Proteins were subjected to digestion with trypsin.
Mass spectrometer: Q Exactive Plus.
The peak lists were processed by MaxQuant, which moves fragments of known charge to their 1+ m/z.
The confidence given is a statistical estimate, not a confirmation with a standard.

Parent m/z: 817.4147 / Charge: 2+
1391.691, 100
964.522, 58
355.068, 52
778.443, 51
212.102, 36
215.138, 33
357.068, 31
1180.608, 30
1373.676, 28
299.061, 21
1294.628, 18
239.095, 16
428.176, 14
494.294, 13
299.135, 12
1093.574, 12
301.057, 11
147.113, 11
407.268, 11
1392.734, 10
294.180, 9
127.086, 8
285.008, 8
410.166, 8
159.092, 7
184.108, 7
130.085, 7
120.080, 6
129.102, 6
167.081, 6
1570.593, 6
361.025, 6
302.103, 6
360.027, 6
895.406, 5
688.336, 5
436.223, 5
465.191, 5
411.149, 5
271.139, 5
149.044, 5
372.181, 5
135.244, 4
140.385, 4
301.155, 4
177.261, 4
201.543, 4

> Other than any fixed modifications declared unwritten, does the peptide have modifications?
No modification to report.

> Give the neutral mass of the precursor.
1632.815 Da; that is (m/z − 1.00728) times 2.

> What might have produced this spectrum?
{"ELPNSEWGQVSLFK": 0.90, "EIPNSEWGQVSLFK": 0.10}

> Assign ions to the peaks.
147.113 = y1 | 294.180 = y2 | 407.268 = y3 | 494.294 = y4 | 778.443 = y7 | 964.522 = y8 | 1093.574 = y9 | 1180.608 = y10 | 1294.628 = y11 | 1391.691 = y12 | 129.102 = y1-H2O | 130.085 = y1-NH3 | 1373.676 = y12-H2O | 436.223 = b4-H2O | 895.406 = b8-H2O | 215.138 = a2 | 184.108 = internal PN-CO | 212.102 = internal PN | 299.135 = internal PNS | 428.176 = internal PNSE | 120.080 = Imm-F | 159.092 = Imm-W

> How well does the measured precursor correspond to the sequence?
The calculated m/z comes out at 817.4147, for an error of 0.0 ppm.